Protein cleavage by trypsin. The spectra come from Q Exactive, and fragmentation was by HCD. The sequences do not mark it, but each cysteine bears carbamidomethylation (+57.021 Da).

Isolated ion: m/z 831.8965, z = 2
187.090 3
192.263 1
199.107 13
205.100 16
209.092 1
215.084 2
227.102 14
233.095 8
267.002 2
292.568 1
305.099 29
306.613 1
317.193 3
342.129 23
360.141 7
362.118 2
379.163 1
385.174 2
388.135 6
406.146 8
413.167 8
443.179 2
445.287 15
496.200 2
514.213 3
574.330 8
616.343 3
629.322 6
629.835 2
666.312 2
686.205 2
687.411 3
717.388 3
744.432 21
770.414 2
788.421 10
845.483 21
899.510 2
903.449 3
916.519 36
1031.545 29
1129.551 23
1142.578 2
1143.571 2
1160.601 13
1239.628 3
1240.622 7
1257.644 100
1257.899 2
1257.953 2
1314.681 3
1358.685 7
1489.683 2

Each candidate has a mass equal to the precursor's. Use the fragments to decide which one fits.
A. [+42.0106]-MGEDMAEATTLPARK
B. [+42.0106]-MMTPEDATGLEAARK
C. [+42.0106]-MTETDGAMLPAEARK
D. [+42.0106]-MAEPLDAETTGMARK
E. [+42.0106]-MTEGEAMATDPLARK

B.

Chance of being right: 0.99
Fragment assignments: 199.107 internal TP | 205.100 internal MT-CO | 209.092 internal PE-H2O | 215.084 internal MT-H2O | 227.102 internal PE | 233.095 internal MT | 305.099 b2 | 342.129 internal PED | 388.135 b3-H2O | 406.146 b3 | 413.167 internal PEDA | 443.179 internal TPED | 445.287 y4 | 514.213 internal PEDAT | 574.330 y5 | 629.322 y12++ | 687.411 y6 | 744.432 y7 | 845.483 y8 | 916.519 y9 | 1031.545 y10 | 1142.578 y11-H2O | 1143.571 y11-NH3 | 1160.601 y11 | 1239.628 y12-H2O | 1240.622 y12-NH3 | 1257.644 y12 | 1358.685 y13